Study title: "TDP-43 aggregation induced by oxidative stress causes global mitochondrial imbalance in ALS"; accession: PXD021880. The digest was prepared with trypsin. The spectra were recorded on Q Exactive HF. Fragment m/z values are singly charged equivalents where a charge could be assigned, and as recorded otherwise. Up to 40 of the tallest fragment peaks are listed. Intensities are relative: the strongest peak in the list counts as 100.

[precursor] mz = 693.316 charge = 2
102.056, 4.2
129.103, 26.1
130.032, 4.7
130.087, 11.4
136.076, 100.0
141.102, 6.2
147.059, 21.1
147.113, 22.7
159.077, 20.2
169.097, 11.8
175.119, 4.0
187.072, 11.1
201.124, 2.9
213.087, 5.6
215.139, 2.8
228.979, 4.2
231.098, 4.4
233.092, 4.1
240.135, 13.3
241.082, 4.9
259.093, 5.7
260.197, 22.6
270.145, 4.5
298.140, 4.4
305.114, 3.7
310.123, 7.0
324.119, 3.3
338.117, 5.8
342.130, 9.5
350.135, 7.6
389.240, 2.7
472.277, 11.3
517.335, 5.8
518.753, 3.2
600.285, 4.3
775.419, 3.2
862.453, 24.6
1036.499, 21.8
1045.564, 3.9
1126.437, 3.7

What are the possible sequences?
DAYC[+71.0371]SEEKELK (0.90)

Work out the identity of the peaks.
{"147.113": "y1", "260.197": "y2", "389.240": "y3", "517.335": "y4", "775.419": "y6", "862.453": "y7", "1036.499": "y8", "518.753": "y8++", "600.285": "y9++", "187.072": "b2", "350.135": "b3", "1126.437": "b9", "129.103": "y1-H2O", "130.087": "y1-NH3", "159.077": "a2", "231.098": "int. EE-CO", "241.082": "int. EE-H2O", "259.093": "int. EE", "310.123": "int. YC[+71.0371]-CO", "338.117": "int. YC[+71.0371]", "102.056": "immonium E", "136.076": "immonium Y"}